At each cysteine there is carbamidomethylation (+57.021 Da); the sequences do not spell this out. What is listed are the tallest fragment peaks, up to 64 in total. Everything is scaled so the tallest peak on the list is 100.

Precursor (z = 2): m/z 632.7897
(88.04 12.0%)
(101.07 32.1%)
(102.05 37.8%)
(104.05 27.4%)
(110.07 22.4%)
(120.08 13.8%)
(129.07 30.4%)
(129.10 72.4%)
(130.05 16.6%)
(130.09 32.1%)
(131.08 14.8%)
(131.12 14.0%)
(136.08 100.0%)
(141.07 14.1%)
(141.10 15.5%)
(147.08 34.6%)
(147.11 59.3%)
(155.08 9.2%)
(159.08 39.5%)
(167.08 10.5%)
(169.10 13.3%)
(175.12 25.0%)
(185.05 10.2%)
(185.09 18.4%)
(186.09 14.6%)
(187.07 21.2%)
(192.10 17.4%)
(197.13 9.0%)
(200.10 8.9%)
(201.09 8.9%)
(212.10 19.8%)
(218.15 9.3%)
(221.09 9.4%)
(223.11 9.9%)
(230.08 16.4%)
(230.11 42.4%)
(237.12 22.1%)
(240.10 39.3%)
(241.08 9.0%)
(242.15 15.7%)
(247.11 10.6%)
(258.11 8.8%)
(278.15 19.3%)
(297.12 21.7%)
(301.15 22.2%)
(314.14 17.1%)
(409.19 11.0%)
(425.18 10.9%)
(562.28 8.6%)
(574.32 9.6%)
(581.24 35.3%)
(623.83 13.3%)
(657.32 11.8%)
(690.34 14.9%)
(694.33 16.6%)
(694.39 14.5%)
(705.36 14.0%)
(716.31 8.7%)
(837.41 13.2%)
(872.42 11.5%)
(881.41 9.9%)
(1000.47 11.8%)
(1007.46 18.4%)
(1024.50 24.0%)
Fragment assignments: y1 +K (147.11); y2 +M (278.15); y3 +M (409.19); y5 +GD (581.24); y6 +I (694.33); y9 +GQQ (1007.46); b2 +EQ (258.11); y1-H2O (129.10); y1-NH3 (130.09); b2-H2O (240.10); b2-NH3 (241.08); b3-H2O (297.12); b4-H2O (425.18); a1 (102.05); a2 (230.11); int. QGQ (314.14); imm D (88.04); imm Q (101.07); imm M (104.05)
Best hit: EQGQQIGDMMK, 99%
Elemental formula: C50H85N15O19S2 | Monoisotopic mass: 1263.5588 Da | Intensity explained: 40% | Bonds covered: 6 of 10 | Protein: Nucleoporin 88 (NUP88, A0A671XLS3) | Taxon: Sparus aurata | Residues whose order the peaks leave open: E1-Q2, G3-Q5, G7-D8
Probably co-isolated: YTYFQAQTDK/2 at m/z 632.80, with y5 (562.28); y6 (690.34); y7 (837.41); y8 (1000.47)

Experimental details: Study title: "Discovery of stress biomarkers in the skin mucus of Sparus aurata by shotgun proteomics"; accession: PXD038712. Species of origin: Sparus aurata. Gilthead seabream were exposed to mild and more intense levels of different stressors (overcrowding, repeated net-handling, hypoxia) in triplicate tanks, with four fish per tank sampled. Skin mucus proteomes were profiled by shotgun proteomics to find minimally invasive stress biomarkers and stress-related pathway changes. Sample details: material: skin mucus; treatment: hypoxia. Protein cleavage by trypsin. The instrument in this experiment was Q Exactive.